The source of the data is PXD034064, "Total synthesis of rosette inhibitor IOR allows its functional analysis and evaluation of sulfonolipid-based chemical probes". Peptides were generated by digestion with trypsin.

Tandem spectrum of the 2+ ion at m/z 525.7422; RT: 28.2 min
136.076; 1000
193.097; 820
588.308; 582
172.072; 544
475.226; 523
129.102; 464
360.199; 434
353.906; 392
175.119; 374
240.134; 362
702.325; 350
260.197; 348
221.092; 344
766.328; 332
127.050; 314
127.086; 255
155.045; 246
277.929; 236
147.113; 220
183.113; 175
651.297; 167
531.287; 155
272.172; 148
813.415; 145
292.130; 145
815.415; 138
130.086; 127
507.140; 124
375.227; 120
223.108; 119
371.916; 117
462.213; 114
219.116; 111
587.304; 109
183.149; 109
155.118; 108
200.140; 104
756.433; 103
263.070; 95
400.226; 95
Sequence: GNIDM(+15.99)EDLK (0.99)
Mods: oxidation on M5 | Chemical formula: C42H71N11O18S | Mass error: -0.1 ppm | Matched intensity: 29% | Protein: Glycine dehydrogenase (decarboxylating) (gcvP, A0A918PVK1) | Species: Echinicola pacifica | Measured neutral mass: 1049.470 Da
Annotated peaks: 129.102 y1-H2O, 130.086 y1-NH3, 147.113 y1, 155.045 b2-NH3, 172.072 b2, 260.197 y2, 375.227 y3, 587.304 y5-CH4SO, 651.297 y5, 702.325 y6-CH4SO, 766.328 y6, 815.415 y7-CH4SO